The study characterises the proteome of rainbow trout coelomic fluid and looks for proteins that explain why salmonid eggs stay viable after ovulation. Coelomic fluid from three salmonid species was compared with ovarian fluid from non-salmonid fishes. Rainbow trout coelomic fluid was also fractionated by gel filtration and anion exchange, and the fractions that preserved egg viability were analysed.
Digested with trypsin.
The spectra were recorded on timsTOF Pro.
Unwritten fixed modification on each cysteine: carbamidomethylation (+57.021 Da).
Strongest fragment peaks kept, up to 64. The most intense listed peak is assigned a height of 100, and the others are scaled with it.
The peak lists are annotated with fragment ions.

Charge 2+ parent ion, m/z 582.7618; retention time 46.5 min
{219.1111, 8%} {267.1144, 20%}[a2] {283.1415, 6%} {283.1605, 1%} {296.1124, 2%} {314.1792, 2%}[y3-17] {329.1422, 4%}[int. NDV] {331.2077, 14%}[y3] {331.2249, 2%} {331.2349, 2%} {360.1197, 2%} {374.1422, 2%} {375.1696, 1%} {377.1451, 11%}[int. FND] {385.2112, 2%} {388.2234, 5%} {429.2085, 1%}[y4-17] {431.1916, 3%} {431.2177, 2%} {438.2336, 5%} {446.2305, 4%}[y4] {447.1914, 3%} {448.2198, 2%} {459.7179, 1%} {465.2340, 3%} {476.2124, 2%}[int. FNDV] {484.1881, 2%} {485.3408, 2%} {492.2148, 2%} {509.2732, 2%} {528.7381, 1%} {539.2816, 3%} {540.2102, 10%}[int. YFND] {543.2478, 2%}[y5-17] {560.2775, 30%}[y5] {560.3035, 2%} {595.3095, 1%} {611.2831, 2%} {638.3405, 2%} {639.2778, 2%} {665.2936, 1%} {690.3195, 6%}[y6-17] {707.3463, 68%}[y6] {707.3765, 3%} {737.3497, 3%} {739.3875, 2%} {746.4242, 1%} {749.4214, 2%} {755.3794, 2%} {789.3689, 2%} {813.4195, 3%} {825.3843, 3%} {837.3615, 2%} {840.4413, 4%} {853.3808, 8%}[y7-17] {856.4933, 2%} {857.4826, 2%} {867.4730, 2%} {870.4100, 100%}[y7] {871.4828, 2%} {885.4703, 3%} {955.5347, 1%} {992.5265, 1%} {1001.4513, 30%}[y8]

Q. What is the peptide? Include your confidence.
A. YMYFNDVGR
Confidence: very high, 99%

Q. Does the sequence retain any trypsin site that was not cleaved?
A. No site was missed.

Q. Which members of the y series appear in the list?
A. y3, y4, y5, y6, y7 and y8.

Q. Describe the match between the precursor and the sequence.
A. The computed m/z is 582.7608; the error is therefore +1.8 ppm.